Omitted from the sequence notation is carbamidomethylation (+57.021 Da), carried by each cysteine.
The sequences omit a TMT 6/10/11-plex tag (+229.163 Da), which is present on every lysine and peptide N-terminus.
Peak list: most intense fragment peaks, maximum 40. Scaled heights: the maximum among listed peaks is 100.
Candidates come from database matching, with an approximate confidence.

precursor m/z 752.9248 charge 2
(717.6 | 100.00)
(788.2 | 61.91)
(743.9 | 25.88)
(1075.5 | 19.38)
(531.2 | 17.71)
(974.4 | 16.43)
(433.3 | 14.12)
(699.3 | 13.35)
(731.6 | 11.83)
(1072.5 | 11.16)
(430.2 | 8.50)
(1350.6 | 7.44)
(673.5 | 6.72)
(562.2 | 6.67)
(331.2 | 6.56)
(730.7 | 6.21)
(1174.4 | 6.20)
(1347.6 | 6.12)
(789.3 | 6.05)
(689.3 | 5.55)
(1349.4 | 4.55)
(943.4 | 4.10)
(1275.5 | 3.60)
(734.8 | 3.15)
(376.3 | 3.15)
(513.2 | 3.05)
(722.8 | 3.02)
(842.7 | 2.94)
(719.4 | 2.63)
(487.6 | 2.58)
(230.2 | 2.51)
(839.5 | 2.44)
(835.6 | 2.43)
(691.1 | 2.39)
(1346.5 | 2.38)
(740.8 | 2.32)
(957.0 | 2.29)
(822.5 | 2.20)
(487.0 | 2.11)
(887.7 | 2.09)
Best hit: TVTWPEEGK
Confidence in the match: confident, 99%
Also possible: n/a
Formula: C63[13C]8H111N13[15N]2O20 | Theoretical neutral mass: 1503.8339 Da | Share of listed intensity explained: 56% | Bond coverage: 7 of 8 | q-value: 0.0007 | Protein's organism: Mus musculus | Observed mass: 1503.835 Da | Order taken from the database: P5-E6
Explained peaks:
(717.6 | 100.00) (?)
(788.2 | 61.91) (y5)
(743.9 | 25.88) (p-H2O²⁺)
(1075.5 | 19.38) (y7)
(531.2 | 17.71) (b3)
(974.4 | 16.43) (y6)
(433.3 | 14.12) (y2)
(699.3 | 13.35) (b4-H2O)
(731.6 | 11.83) (?)
(1072.5 | 11.16) (b7)
(430.2 | 8.50) (b2)
(1350.6 | 7.44) (?)
(673.5 | 6.72) (?)
(562.2 | 6.67) (y3)
(331.2 | 6.56) (b1)
(730.7 | 6.21) (?)
(1174.4 | 6.20) (y8)
(1347.6 | 6.12) (?)
(789.3 | 6.05) (y5 iso1)
(689.3 | 5.55) (a4)
(1349.4 | 4.55) (?)
(943.4 | 4.10) (b6)
(1275.5 | 3.60) (?)
(734.8 | 3.15) (?)
(376.3 | 3.15) (y1)
(513.2 | 3.05) (b3-H2O)
(722.8 | 3.02) (?)
(842.7 | 2.94) (?)
(719.4 | 2.63) (?)
(487.6 | 2.58) (?)
(230.2 | 2.51) (?)
(839.5 | 2.44) (?)
(835.6 | 2.43) (?)
(691.1 | 2.39) (?)
(1346.5 | 2.38) (?)
(740.8 | 2.32) (?)
(957.0 | 2.29) (?)
(822.5 | 2.20) (?)
(487.0 | 2.11) (?)
(887.7 | 2.09) (?)

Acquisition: Sample organism: Mus musculus. Protease used: trypsin. The fragments were produced by CID. Fragment m/z values are accurate only to about 0.5.